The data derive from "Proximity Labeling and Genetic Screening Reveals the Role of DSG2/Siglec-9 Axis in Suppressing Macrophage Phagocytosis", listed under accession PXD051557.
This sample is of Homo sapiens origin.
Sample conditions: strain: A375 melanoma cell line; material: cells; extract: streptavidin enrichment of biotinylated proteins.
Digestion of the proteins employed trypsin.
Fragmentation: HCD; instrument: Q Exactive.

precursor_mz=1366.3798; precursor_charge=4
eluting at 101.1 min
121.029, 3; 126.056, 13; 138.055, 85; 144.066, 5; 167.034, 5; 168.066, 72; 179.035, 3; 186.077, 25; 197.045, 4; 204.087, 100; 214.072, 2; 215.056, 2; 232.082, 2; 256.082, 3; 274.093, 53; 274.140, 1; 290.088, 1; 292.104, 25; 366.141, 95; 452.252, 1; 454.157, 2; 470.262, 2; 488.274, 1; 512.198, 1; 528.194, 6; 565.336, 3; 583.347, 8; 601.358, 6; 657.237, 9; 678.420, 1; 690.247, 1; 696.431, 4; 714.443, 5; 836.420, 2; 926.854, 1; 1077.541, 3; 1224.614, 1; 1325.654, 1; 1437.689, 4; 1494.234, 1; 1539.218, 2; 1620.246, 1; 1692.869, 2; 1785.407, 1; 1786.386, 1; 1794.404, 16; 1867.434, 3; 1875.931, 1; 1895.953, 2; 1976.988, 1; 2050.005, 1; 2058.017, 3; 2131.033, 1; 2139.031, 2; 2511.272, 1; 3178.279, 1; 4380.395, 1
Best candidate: unassigned
Observed mass: 5461.490 Da